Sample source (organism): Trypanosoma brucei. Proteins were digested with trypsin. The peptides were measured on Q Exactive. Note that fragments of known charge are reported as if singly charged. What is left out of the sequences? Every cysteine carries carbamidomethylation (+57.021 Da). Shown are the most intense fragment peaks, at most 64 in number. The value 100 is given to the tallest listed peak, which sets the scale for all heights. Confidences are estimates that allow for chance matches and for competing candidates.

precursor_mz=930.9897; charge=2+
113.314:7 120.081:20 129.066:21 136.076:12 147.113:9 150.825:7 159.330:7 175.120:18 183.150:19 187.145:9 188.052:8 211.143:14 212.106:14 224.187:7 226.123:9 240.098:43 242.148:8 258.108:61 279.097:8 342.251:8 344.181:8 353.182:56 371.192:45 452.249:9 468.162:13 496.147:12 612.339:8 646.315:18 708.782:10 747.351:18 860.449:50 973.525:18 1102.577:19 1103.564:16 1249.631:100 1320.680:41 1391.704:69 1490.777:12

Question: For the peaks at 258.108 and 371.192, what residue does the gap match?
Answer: Difference 113.084, in line with leucine or isoleucine (L/I) (residue mass 113.084).

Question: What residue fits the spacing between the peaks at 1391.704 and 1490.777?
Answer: The distance between the peaks is 99.073, which fits the residue mass of valine (V), 99.068.

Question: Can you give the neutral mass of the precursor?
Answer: The value is 1859.965 Da, the product of (m/z − 1.00728) and 2.

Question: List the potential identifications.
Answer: EQIVAAFEIITGDEAVR 99%

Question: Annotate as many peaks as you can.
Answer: 175.120 y1; 646.315 y6; 747.351 y7; 860.449 y8; 973.525 y9; 1102.577 y10; 1249.631 y11; 1320.680 y12; 1391.704 y13; 1490.777 y14; 258.108 b2; 371.192 b3; 612.339 b6; 240.098 b2-H2O; 353.182 b3-H2O; 452.249 b4-H2O; 242.148 internal QI; 120.081 immonium F

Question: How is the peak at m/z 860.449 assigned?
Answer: At m/z 860.449: y8, corresponding to the last 8 residues (ITGDEAVR), charge 1+.

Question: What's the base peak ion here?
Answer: The m/z 1249.631 peak is y11, meaning the last 11 residues (FEIITGDEAVR), charge 1+.

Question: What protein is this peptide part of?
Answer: Succinate--CoA ligase [ADP-forming] subunit beta, mitochondrial (Tb10.6k15.3250, Q38AM2), residues 412 to 428.

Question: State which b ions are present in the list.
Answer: b2, b3 and b6.